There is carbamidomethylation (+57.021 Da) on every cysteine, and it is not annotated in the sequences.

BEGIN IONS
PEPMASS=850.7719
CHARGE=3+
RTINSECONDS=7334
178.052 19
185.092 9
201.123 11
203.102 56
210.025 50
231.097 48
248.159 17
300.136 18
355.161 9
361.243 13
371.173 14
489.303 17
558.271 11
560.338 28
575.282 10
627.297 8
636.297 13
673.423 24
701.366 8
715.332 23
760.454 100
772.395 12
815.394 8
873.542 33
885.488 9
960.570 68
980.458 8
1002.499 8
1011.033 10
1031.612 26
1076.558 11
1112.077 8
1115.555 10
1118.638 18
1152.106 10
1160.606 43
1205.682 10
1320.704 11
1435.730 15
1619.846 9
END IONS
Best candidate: TEPAMATTKAIDDSSASISLAQLTK - very strong, 99%
PTMs: none; Calculated monoisotopic mass: 2549.2894 Da; Precursor error: +1.7 ppm; Matched intensity: 74%; Organism: Homo sapiens; Neutral mass: 2549.294 Da; Stretches of unproven order: T1-E2, A6-K9, T24-K25
Fragment annotation:
SI internal: 201.123
a2: 203.102
b2: 231.097
y2: 248.159
PAM internal: 300.136
y3: 361.243
PAMA internal: 371.173
y4: 489.303
y5: 560.338
y6: 673.423
y7: 760.454
y8: 873.542
y9: 960.570
b10: 1002.499
y20++: 1011.033
y10: 1031.612
y21++: 1076.558
y22++: 1112.077
y11: 1118.638
y23++: 1160.606
y12: 1205.682
y13: 1320.704
y14: 1435.730
y16: 1619.846

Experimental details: Species listed for the study: Homo sapiens and Mus musculus. Digestion was done with trypsin. Source instrument: Q Exactive.